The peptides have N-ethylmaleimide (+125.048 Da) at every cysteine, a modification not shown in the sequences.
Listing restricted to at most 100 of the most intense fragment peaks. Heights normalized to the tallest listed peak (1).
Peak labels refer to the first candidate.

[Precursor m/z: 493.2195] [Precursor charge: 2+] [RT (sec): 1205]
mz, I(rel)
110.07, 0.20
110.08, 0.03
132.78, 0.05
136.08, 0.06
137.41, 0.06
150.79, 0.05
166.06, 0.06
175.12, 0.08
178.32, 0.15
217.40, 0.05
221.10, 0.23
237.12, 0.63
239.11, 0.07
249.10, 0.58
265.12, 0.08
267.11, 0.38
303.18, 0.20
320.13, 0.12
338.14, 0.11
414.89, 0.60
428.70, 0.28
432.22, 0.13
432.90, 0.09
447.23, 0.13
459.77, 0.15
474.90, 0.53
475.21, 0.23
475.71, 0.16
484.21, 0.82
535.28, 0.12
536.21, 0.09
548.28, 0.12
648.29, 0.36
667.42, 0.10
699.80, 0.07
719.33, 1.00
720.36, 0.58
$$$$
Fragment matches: 175.12 y1 +R | 303.18 y2 +Q | 432.22 y3 +E | 648.29 y5 +TD | 719.33 y6 +A | 428.70 y7++ +H | 267.11 b2 +EH | 338.14 b3 +A | 265.12 y4-H2O++ | 249.10 b2-H2O | 320.13 b3-H2O | 536.21 b5-H2O | 239.11 a2 | 484.21 precursor-H2O++ | 110.07 imm H
Likeliest peptide: EHATDEQR
Confidence: 99%
Close rivals: n/a
PTMs: none; Monoisotopic mass: 984.4261 Da; Cleavages seen: 6 of 7; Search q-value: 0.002; Measured neutral mass: 984.424 Da; Peptide ends: one end was not made by the enzyme

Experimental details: The study's record names Yarrowia lipolytica and Rhodotorula toruloides. Conditions of this sample: strain: IFO0880; material: cells; method: label-free data-dependent acquisition, Orbitrap Fusion Lumos. enzyme=trypsin. The data were collected using HCD fragmentation.